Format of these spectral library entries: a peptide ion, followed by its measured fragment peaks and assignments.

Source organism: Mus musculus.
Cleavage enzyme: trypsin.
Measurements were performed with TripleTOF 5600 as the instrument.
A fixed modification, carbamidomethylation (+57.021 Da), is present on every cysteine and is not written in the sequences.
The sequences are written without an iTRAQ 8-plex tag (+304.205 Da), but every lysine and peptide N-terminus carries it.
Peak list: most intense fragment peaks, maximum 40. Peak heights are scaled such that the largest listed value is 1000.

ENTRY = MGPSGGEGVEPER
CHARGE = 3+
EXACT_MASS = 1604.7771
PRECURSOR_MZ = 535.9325
mass|rel. int.|Annotation
102.06|86|imm. E
129.10|157|
141.10|82|
147.11|110|
158.08|282|
159.10|82|
160.09|1000|
162.09|187|
167.08|77|
175.12|457|y1
187.07|104|internal GE
201.19|112|
224.10|100|
227.10|95|internal EP
269.13|99|
304.17|83|
305.21|156|cleaved tag
313.19|134|
384.19|256|y3-NH3
401.21|786|y3
408.26|161|a1
436.25|604|b1
493.27|734|b2
512.24|160|y4-H2O
530.26|485|y4
629.33|139|y5
677.35|121|b4
677.38|104|
686.35|638|y6
687.36|82|
766.38|100|
791.40|144|b6
815.39|88|y7
872.41|112|y8
920.45|97|b7
929.42|151|y9
977.47|152|b8
1016.46|134|y10
1016.50|86|
1070.59|95|
How sure: almost certain, 99%